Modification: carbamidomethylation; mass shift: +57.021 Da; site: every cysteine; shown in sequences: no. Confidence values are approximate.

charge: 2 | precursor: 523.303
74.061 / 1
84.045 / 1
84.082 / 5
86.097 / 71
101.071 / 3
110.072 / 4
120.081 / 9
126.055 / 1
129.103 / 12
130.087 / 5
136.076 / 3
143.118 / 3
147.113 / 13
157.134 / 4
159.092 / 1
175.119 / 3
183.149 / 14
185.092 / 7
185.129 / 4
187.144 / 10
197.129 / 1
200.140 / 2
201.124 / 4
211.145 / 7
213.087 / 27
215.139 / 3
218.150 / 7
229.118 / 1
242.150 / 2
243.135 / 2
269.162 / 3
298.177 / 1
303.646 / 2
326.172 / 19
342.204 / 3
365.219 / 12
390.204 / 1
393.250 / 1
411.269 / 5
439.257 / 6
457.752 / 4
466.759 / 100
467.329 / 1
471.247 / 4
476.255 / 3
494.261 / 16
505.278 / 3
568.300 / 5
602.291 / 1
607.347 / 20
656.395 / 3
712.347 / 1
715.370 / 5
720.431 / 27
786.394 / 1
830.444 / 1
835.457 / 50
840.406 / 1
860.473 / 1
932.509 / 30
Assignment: LPDLIEFAK (almost certain)
Molecular formula: C50H80N10O14
Calculated monoisotopic mass: 1044.5855 Da
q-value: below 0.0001
Precursor neutral mass: 1044.591 Da
Stretches of unproven order: none
Identified fragments:
E-H2O immonium 84.045
K-NH3 immonium 84.082
L/I immonium 86.097
F immonium 120.081
y1-H2O 129.103
y1-NH3 130.087
y1 147.113
a2 183.149
int(PD-CO) 185.092
y2-H2O 200.140
y2-NH3 201.124
b2 211.145
int(PD) 213.087
int(IE-CO) 215.139
y2 218.150
int(DL) 229.118
int(IE) 243.135
a3 298.177
b3 326.172
int(DLI) 342.204
y3 365.219
int(IEF) 390.204
b4 439.257
y8-H2O 2+ 457.752
y8 2+ 466.759
int(DLIE) 471.247
y4-H2O 476.255
y4 494.261
int(PDLIE) 568.300
y5 607.347
int(PDLIEF) 715.370
y6 720.431
y7 835.457
y8 932.509

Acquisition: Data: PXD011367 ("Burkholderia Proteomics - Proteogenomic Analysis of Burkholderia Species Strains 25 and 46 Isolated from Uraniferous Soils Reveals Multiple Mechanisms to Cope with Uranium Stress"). The sample material stems from Burkholderia sp. H5.7(2011). Experimental condition: strain: SRS-46; genome: SAMN08567954; material: cells; treatment: untreated (no uranium); dose: 0 µM uranium; time: 1 day; medium: 4 M medium with 0.04% yeast extract. The protein sample was treated with trypsin for digestion. MS instrument: Q Exactive.